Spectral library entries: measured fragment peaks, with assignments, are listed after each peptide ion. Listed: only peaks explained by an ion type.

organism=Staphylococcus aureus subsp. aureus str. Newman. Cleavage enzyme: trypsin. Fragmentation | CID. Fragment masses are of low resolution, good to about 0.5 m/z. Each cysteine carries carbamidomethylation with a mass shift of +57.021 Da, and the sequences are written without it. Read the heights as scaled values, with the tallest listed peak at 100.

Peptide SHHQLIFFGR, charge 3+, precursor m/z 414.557
pic 526.31 / 100 [y4+]
pic 358.79 / 91 [b6++]
pic 302.19 / 38 [b5++]
pic 379.15 / 32 [y3+]
pic 603.24 / 28 [b5+]
pic 432.18 / 20 [b7++]
pic 639.40 / 19 [y5+]
pic 527.36 / 18 [y4+ isotope]
pic 263.74 / 13 [y4++]
pic 232.06 / 9 [y2+]
pic 716.37 / 8 [b6+]
pic 640.44 / 8 [y5+ isotope]
pic 380.20 / 7 [y3+ isotope]
pic 604.21 / 7 [b5+ isotope]
pic 225.13 / 3 [b2+]
pic 717.55 / 3 [b6+ isotope]
How sure: 99%

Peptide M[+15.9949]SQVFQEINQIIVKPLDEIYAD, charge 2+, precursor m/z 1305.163
pic 1063.67 / 100 [y9+]
pic 1275.81 / 70 [y11+]
pic 1546.94 / 59 [b13+]
pic 1162.73 / 39 [y10+]
pic 1334.74 / 31 [b11+]
pic 1447.88 / 28 [b12+]
pic 1547.96 / 27 [b13+ isotope]
pic 1631.03 / 23 [y14+]
pic 1064.68 / 20 [y9+ isotope]
pic 1388.99 / 19 [y12+]
pic 935.50 / 18 [y8+]
pic 1276.75 / 16 [y11+ isotope]
pic 1221.75 / 16 [b10+]
pic 1529.95 / 14 [b13-NH3+]
pic 1203.52 / 13 [b20++ or b10-H2O+]
pic 1163.79 / 13 [y10+ isotope]
pic 1335.85 / 12 [b11+ isotope]
pic 1632.10 / 11 [y14+ isotope]
pic 1449.00 / 11 [b12+ isotope]
pic 1675.10 / 11 [b14+]
pic 1121.66 / 10 [b19++]
pic 1317.87 / 8 [b11-NH3+]
pic 1389.96 / 8 [y12+ isotope]
pic 1873.18 / 7 [y16+]
pic 936.58 / 7 [y8+ isotope]
pic 866.57 / 6 [b7+]
pic 979.72 / 6 [b8+]
pic 1222.71 / 5 [b10+ isotope]
pic 1318.95 / 5 [b11-NH3+ isotope]
pic 1530.86 / 5 [b13-NH3+ isotope]
pic 1676.10 / 5 [b14+ isotope]
pic 1886.12 / 4 [b16+ isotope]
pic 1885.10 / 4 [b16+]
pic 917.57 / 3 [y8-H2O+]
pic 951.61 / 3 [a8+]
pic 737.58 / 3 [b6+]
How sure: 99%

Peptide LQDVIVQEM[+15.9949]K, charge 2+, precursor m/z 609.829
pic 600.56 / 100 [precursor-H2O++]
pic 977.50 / 43 [y8+]
pic 763.48 / 26 [y6+]
pic 650.32 / 24 [y5+]
pic 551.14 / 13 [y4+]
pic 569.29 / 12 [b5+]
pic 796.41 / 11 [b7+]
pic 862.51 / 11 [y7+]
pic 242.18 / 8 [b2+]
pic 357.20 / 7 [b3+]
pic 423.25 / 5 [y3+]
pic 1072.58 / 5 [b9+]
pic 570.34 / 4 [b5+ isotope]
pic 978.61 / 3 [y8+ isotope]
pic 533.28 / 3 [y4-H2O+]
How sure: 90%